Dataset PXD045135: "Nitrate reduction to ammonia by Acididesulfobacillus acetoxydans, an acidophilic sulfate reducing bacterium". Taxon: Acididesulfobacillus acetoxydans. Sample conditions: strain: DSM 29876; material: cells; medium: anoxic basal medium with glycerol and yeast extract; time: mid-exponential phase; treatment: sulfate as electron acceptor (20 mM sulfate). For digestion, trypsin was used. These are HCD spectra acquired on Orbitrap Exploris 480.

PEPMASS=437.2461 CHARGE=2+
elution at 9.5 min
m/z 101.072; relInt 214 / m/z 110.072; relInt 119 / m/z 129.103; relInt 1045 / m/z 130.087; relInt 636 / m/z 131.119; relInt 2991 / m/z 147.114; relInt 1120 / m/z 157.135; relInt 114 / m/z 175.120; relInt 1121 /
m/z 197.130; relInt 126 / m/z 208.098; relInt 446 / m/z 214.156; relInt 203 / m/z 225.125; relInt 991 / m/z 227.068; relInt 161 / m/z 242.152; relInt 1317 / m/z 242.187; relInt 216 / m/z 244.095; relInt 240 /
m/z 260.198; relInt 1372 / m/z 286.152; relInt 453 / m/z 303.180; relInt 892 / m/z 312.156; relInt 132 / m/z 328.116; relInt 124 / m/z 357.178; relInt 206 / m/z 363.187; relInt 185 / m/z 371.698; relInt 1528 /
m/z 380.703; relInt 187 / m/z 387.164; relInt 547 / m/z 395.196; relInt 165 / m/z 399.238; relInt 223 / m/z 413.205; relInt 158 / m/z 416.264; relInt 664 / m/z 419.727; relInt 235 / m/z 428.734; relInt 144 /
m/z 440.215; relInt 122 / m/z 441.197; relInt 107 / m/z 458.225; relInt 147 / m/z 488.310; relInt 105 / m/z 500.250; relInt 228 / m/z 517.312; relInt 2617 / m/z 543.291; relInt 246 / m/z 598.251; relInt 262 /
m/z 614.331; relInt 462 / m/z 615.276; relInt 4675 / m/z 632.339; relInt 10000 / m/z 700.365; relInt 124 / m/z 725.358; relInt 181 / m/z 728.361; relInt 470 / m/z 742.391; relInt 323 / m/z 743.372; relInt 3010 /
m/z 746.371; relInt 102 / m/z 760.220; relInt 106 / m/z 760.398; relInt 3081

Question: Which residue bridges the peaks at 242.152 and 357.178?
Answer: The spacing comes out at 115.026. That corresponds to aspartate (D), residue mass 115.027.

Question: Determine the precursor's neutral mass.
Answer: 872.478 Da, from (m/z − 1.00728) × 2.

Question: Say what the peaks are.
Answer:
175.120 → y1
303.180 → y2
416.264 → y3
517.312 → y4
632.339 → y5
760.398 → y6
380.703 → y6++
242.152 → b2
357.178 → b3
458.225 → b4
286.152 → y2-NH3
399.238 → y3-NH3
614.331 → y5-H2O
742.391 → y6-H2O
743.372 → y6-NH3
371.698 → y6-H2O++
225.125 → b2-NH3
440.215 → b4-H2O
441.197 → b4-NH3
214.156 → a2
428.734 → precursor-NH3++
244.095 → QD internal
101.072 → immonium Q

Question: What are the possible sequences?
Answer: {"LQDTLQR": 0.99}

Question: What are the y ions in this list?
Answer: y1, y2, y3, y4, y5 and y6.

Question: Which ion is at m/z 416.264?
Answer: m/z 416.264, ion y3, the last 3 residues (LQR), charge 1+.